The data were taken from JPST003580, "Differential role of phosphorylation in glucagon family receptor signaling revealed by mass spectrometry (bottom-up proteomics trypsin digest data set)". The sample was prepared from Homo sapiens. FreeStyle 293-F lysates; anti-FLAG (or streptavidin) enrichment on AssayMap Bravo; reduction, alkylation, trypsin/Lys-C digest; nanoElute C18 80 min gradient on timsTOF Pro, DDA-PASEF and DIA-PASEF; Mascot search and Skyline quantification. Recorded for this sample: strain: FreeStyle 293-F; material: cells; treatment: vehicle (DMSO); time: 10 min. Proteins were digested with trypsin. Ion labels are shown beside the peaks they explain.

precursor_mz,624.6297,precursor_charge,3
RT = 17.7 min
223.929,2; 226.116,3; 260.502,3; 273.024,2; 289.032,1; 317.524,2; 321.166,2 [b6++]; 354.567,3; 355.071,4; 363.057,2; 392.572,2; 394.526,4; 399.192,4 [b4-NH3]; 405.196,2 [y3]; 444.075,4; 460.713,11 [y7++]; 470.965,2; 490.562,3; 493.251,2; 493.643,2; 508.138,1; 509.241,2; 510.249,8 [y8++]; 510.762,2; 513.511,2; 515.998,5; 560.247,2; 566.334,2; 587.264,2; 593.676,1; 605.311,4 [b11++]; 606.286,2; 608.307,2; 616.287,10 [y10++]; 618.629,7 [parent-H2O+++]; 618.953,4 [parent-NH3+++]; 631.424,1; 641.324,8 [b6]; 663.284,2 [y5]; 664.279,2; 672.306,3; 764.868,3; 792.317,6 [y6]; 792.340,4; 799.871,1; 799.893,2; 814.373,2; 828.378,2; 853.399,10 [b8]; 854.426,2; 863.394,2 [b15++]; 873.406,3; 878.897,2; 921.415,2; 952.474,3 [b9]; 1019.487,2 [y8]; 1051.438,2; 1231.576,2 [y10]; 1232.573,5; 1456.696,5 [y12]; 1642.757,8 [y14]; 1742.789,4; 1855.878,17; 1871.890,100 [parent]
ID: KTDAPQPDVKEEEEEK (99%)
Chemical formula: C78H126N20O33
Precursor mass error: -6.6 ppm
Share of listed intensity explained: 63%
Bond coverage: 9 of 15
Species: Homo sapiens
Stretches of unproven order: K1-T2, D3-A4, P5-Q6, P7-D8